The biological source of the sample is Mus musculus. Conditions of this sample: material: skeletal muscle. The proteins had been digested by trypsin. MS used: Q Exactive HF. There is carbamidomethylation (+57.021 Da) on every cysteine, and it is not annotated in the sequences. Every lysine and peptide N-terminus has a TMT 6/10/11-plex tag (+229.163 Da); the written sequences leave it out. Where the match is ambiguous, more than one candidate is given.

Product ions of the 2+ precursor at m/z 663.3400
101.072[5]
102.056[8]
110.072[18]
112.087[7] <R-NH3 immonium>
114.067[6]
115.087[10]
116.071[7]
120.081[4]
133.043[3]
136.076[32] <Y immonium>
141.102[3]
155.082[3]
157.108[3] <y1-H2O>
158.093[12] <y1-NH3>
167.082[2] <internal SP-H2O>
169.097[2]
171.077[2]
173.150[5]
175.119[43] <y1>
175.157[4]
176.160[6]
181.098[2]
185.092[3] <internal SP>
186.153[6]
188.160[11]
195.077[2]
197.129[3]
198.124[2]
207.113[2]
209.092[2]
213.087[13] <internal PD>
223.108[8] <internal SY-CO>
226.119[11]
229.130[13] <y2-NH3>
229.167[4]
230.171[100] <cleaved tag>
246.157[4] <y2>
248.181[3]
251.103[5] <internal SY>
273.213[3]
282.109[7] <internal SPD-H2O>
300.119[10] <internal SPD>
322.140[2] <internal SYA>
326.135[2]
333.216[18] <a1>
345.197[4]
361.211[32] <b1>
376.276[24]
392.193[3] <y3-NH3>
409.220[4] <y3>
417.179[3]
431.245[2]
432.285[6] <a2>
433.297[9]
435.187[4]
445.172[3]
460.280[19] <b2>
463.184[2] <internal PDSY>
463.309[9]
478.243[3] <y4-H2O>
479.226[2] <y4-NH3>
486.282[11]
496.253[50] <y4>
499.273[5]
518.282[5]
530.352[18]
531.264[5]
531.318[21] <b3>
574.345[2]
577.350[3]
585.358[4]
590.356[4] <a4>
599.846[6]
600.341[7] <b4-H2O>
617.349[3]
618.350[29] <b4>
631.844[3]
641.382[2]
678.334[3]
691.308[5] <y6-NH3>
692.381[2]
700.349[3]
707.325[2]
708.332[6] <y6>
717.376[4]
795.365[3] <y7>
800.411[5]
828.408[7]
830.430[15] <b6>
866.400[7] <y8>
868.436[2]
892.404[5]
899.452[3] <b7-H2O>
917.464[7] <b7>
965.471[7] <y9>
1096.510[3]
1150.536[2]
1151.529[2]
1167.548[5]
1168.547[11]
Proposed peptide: MVASPDSYAR
Assignment confidence: 99%
Close rivals: none
Modified residues: only the fixed ones | Chemical formula: C54[13C]4H93N14[15N]O18S | Share of listed intensity explained: 62% | Bond coverage: 8 of 9 | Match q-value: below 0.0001 | Organism: Mus musculus | Observed mass: 1324.665 Da | Residues whose order the peaks leave open: P5-D6